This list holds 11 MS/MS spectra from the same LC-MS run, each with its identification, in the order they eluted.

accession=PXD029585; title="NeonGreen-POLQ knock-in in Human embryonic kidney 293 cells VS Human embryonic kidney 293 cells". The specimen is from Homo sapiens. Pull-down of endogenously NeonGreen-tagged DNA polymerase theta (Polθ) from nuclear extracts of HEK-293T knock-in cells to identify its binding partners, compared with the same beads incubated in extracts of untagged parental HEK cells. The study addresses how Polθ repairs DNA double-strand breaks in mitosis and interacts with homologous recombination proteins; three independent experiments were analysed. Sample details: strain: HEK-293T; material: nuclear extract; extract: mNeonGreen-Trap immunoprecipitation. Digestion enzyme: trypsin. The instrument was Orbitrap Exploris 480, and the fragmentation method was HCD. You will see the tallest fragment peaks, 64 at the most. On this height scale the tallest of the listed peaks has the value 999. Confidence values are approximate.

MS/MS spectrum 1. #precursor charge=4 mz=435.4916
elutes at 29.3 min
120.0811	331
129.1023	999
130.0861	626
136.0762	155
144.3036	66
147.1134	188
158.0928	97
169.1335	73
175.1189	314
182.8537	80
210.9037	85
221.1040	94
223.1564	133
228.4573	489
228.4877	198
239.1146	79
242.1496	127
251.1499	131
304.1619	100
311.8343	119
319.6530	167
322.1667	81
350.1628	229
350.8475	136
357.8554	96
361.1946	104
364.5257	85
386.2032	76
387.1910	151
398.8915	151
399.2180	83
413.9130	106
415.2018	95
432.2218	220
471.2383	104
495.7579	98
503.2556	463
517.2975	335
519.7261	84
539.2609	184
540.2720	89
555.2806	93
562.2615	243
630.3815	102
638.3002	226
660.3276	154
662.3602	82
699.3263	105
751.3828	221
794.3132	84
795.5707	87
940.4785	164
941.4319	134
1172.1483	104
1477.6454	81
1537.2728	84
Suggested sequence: GHRESALKETLLQEK 0.90
Intensity explained: 33%
Fragment annotation: y1-H2O (129.1023); y1-NH3 (130.0861); y1 (147.1134); b6^2 (319.6530); y3-H2O (386.2032); y3-NH3 (387.1910); b9-H2O^2 (495.7579); y4 (517.2975); y5 (630.3815); b6 (638.3002); b7 (751.3828)

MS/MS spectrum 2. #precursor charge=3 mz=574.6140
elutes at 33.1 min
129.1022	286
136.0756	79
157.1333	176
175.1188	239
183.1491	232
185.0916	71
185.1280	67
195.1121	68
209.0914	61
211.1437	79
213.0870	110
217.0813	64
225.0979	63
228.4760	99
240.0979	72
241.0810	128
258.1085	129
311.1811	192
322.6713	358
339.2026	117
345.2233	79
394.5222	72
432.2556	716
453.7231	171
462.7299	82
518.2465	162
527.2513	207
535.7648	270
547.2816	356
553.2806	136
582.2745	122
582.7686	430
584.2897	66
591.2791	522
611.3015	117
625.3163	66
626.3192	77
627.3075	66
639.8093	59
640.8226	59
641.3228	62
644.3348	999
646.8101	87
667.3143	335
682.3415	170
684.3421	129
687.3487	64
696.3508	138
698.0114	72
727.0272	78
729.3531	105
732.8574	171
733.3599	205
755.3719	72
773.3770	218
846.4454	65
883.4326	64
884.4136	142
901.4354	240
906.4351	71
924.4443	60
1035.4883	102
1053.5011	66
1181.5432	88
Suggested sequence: RVQSEEM[Oxidation]LEDKWR 0.90
Intensity explained: 7%
Fragment annotation: y1 (175.1188); parent-CH4SO^3 (553.2806); b6 (729.3531); y5 (733.3599); y6 (846.4454)
Probable second peptide in the scan: GPRPSGDKEEQPLQEPDSGLR, charge 4, m/z 573.79; its peaks: b3 (311.1811); y3 (345.2233); y4 (432.2556); y5 (547.2816); y6 (644.3348); b7 (667.3143); y7 (773.3770); y8 (901.4354); b10 (1053.5011)

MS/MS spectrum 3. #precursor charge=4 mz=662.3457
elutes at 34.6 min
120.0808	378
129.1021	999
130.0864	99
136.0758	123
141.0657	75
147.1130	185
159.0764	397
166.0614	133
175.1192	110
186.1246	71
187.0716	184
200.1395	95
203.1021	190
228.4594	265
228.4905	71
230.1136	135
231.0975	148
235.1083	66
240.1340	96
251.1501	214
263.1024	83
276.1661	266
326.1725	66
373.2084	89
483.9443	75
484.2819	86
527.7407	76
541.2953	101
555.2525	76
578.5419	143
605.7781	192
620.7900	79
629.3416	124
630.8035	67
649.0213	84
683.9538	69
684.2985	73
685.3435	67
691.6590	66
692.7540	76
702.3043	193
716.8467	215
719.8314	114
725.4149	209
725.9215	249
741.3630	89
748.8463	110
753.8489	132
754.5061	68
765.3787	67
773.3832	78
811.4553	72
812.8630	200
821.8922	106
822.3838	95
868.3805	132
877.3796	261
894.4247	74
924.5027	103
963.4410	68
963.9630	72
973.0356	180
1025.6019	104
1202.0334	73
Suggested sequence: DAGTDKNPPETAPVEVVEKKPAPEK 0.90
Intensity explained: 41%
Fragment annotation: y1-H2O (129.1021); y1-NH3 (130.0864); y1 (147.1130); a2 (159.0764); b2 (187.0716); internal AGT (230.1136); internal PVE (326.1725); y3 (373.2084); y13^3 (483.9443); y13^3 isotope (484.2819); y5 (541.2953); y18^3 (649.0213); b7-H2O (684.2985); b7 (702.3043); y13^2 (725.4149); y13^2 isotope (725.9215); y15^2 (811.4553); y17^2 (924.5027); y18^2 (973.0356); y9 (1025.6019)

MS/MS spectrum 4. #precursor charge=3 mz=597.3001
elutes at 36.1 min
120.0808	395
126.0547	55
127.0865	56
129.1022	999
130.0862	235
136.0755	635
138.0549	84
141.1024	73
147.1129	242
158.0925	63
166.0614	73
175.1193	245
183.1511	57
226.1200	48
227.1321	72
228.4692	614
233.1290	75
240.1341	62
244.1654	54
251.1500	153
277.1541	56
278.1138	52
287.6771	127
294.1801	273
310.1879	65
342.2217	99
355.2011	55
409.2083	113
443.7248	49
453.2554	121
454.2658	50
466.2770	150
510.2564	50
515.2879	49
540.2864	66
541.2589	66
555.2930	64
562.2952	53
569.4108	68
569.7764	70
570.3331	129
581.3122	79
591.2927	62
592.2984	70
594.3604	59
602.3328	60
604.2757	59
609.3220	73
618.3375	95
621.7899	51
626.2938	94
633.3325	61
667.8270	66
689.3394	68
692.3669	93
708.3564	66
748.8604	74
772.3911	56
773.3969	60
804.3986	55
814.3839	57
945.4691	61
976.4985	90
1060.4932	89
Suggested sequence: RGKPYQSSNYSIDFK 0.99
Intensity explained: 48%
Fragment annotation: imm. F (120.0808); y1-H2O (129.1022); y1-NH3 (130.0862); imm. Y (136.0755); y1 (147.1129); y2-NH3 (277.1541); y2 (294.1801); b3 (342.2217); y3 (409.2083); y7^2 (443.7248); b10^2 (591.2927); y5-NH3 (592.2984); b5 (602.3328); y5 (609.3220); b11-NH3^2 (626.2938); b13^2 (748.8604); y6 (772.3911); y9 (1060.4932)

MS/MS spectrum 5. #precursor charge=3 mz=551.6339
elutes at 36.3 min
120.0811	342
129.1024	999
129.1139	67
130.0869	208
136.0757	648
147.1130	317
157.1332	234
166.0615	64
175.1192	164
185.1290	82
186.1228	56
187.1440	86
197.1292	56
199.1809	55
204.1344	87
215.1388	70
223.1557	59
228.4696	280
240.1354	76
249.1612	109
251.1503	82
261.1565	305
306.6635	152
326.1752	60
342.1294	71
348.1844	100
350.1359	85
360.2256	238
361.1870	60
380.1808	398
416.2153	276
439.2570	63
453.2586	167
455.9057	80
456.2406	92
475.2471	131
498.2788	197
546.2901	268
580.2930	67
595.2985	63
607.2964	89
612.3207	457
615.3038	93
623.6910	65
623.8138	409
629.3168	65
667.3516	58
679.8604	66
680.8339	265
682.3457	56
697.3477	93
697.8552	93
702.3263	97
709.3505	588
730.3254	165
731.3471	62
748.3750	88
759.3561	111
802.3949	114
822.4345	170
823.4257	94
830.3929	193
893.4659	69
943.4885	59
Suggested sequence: RRPTSGLHPEDFIK 0.90
Intensity explained: 29%
Fragment annotation: imm. F (120.0811); y1-H2O (129.1024); a1 (129.1139); y1-NH3 (130.0869); y1 (147.1130); y3^2 (204.1344); y5^2 (326.1752); b8^2 (453.2586); b11-NH3^2 (615.3038); b11^2 (623.8138); b12^2 (697.3477); b12^2 isotope (697.8552); y6-NH3 (731.3471); y6 (748.3750)
Probable second peptide in the scan: NRVQNM[Oxidation]ALYADVGGK, charge 3, m/z 551.28; its peaks: y3 (261.1565); y5 (475.2471); b4 (498.2788); b5 (612.3207); y7 (709.3505); b6 (759.3561); y8 (822.4345); b7 (830.3929); y9 (893.4659)

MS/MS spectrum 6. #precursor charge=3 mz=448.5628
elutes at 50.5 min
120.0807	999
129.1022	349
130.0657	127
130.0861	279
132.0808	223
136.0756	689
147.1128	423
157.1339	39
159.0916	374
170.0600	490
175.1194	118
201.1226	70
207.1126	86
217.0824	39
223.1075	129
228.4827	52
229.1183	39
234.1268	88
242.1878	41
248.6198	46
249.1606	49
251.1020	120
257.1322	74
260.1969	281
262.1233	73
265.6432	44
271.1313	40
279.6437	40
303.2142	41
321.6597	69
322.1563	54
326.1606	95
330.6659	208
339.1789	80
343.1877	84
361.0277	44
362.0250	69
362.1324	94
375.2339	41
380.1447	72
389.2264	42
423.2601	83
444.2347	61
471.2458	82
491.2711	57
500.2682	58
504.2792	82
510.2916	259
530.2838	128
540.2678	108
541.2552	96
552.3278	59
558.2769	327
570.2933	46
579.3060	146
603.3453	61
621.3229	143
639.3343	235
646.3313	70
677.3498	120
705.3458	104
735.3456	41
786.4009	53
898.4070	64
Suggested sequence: WRQSFESYLK 0.99
Intensity explained: 68%
Fragment annotation: imm. F (120.0807); y1-H2O (129.1022); y1-NH3 (130.0861); imm. Y (136.0756); y1 (147.1128); imm. W (159.0916); internal ES (217.0824); internal SY-CO (223.1075); y2-H2O (242.1878); internal SY (251.1020); y2 (260.1969); b4-NH3^2 (271.1313); b4^2 (279.6437); b2-NH3 (326.1606); b2 (343.1877); internal ESY-H2O (362.1324); internal ESY (380.1447); y3 (423.2601); b3 (471.2458); y4 (510.2916); a4 (530.2838); b4-H2O (540.2678); b4-NH3 (541.2552); b4 (558.2769); y9-H2O^2 (570.2933); y9^2 (579.3060); y5-H2O (621.3229); y5 (639.3343); a5 (677.3498); b5 (705.3458); y6 (786.4009)

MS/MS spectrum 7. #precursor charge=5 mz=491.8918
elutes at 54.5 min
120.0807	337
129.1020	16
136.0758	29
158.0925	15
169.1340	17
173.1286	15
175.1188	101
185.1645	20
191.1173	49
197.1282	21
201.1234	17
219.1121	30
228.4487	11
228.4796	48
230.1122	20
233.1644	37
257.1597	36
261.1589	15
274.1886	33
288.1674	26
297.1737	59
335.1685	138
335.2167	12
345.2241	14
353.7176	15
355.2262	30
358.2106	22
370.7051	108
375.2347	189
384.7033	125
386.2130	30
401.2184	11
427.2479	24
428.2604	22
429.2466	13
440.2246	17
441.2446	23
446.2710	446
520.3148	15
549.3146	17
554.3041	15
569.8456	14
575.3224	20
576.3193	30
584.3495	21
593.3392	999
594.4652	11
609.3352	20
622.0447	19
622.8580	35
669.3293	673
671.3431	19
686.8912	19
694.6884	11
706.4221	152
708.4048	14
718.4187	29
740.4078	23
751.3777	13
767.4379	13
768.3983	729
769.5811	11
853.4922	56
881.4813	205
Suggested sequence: LSHVHRIPVVVQSVPVVYTAVR 0.90
Intensity explained: 16%
Fragment annotation: imm. Y (136.0758); y1-NH3 (158.0925); a2 (173.1286); y1 (175.1188); b2 (201.1234); y2-NH3 (257.1597); y2 (274.1886); y3 (345.2241); y4-H2O (428.2604); y4-NH3 (429.2466); y4 (446.2710); b9^2 (520.3148); b10^2 (569.8456); y5 (609.3352); y6 (708.4048); b13-NH3^2 (718.4187)
Probable second peptide in the scan: TQRPADVIFATVR, charge 3, m/z 491.94; its peaks: b2 (230.1122); y3 (375.2347); b3 (386.2130); b5 (554.3041); y5 (593.3392); b6 (669.3293); y6 (706.4221); b7 (768.3983); b8 (881.4813)

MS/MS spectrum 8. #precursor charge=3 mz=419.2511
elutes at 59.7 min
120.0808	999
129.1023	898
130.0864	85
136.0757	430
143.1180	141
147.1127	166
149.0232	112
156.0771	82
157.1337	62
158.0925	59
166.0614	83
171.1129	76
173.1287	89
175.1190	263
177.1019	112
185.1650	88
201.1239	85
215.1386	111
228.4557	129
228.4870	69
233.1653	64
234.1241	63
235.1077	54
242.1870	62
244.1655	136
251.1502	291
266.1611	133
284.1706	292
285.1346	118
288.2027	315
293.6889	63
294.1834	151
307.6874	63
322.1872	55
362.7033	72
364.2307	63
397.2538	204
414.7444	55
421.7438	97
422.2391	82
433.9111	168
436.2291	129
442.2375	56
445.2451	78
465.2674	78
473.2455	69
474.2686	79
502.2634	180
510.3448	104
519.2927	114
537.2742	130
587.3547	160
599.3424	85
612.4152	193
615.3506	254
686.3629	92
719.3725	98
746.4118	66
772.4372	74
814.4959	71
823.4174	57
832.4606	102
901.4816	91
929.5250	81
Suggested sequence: LKIEDFILHK 0.99
Intensity explained: 37%
Fragment annotation: imm. F (120.0808); y1-H2O (129.1023); y1-NH3 (130.0864); y1 (147.1127); b2 (242.1870); y2-H2O (266.1611); y2 (284.1706); y3 (397.2538); b7-NH3^2 (421.7438); y7-H2O^2 (442.2375); y4 (510.3448); b5 (599.3424); b6 (746.4118); y6 (772.4372); y7 (901.4816)

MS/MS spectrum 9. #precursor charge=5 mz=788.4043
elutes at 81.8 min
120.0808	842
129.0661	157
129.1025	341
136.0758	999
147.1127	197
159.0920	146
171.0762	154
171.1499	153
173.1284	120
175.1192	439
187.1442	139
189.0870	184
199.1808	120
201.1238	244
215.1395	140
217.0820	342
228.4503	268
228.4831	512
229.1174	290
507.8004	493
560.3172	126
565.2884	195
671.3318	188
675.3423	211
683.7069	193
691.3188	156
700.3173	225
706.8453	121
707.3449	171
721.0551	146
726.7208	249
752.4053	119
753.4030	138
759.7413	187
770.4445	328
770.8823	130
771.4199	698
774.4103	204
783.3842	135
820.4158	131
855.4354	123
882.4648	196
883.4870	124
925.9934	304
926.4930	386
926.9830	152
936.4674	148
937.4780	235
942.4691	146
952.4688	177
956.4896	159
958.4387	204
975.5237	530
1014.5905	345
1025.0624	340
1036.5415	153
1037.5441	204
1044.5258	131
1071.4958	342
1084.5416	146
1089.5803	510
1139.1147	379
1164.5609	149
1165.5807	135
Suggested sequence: TDGSFVVHDIPSGSYVVEVVSPAYRFDPVRVDITSK 0.90
Intensity explained: 57%
Fragment annotation: imm. F (120.0808); y1-H2O (129.1025); imm. Y (136.0758); y1 (147.1127); y3-H2O^2 (159.0920); internal IT-CO (187.1442); a2 (189.0870); internal DI-CO (201.1238); internal IT (215.1395); b2 (217.0820); internal DI (229.1174); y9^2 (507.8004); y18^3 (683.7069); b14-H2O^2 (691.3188); b14^2 (700.3173); y19^3 (726.7208); y20^3 (759.7413); y15^2 (882.4648); y16^2 (925.9934); y16^2 isotope (926.4930); y26^3 (956.4896); b9 (958.4387); y17^2 (975.5237); y9 (1014.5905); y18^2 (1025.0624); b20^2 (1044.5258); b10 (1071.4958); y19^2 (1089.5803); y20^2 (1139.1147)

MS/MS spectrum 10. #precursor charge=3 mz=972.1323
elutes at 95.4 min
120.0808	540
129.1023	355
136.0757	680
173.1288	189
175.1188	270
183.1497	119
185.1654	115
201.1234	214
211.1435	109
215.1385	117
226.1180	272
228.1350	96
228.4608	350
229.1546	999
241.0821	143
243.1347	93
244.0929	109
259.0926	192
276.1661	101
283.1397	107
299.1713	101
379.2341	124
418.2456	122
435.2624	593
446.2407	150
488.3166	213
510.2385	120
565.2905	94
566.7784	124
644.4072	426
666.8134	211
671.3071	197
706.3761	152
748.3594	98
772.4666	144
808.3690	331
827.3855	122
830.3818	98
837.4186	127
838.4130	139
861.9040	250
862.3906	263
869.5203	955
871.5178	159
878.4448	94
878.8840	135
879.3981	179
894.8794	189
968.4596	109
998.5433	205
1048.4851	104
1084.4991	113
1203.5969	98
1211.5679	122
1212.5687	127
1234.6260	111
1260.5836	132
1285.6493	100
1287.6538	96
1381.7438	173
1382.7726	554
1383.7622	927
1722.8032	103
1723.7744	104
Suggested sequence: NRGDLDHPNLAEYTGCPPLAITCSFPL 0.90
Intensity explained: 28%
Fragment annotation: imm. F (120.0808); imm. Y (136.0757); y2-H2O (211.1435); y2 (229.1546); internal NLA (299.1713); internal PPLA (379.2341); b9^2 (510.2385); b10^2 (566.7784); b12^2 (666.8134); b6 (671.3071); b13^2 (748.3594); b7 (808.3690); b15^2 (827.3855); b16^2 (878.8840); b11 (1203.5969)

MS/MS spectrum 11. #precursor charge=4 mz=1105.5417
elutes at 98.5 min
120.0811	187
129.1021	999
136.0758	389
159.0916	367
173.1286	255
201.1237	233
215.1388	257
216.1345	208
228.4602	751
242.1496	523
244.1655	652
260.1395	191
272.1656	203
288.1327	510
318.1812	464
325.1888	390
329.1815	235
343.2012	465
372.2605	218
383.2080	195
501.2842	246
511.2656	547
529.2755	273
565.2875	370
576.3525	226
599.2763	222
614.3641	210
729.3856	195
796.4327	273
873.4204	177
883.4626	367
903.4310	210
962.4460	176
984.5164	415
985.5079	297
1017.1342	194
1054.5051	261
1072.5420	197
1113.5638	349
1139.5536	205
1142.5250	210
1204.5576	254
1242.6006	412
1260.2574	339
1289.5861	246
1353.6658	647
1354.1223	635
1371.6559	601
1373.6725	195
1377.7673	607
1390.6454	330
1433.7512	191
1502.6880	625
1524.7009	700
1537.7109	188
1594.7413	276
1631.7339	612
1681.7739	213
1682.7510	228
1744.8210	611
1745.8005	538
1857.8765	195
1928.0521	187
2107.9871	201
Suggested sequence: AGITWLSLQWSKPSGTPSDEGISYILEMEEETSGYGFKPK 0.99
Intensity explained: 60%
Fragment annotation: imm. F (120.0811); y1-H2O (129.1021); imm. Y (136.0758); imm. W (159.0916); internal LS-CO (173.1286); internal LS (201.1237); internal IT (215.1388); internal SK (216.1345); b3 (242.1496); y2 (244.1655); internal TW-CO (260.1395); internal TW (288.1327); b4-H2O (325.1888); internal SLQ (329.1815); b4 (343.2012); y3 (372.2605); a5 (501.2842); b5-H2O (511.2656); b5 (529.2755); y5 (576.3525); b7 (729.3856); y7 (796.4327); y8 (883.4626); y9 (984.5164); y18^2 (1054.5051); y10 (1113.5638); y20^2 (1139.5536); y11 (1242.6006); y12 (1371.6559); y13 (1502.6880); y28^2 (1524.7009); y14 (1631.7339); y15 (1744.8210); y16 (1857.8765); y18 (2107.9871)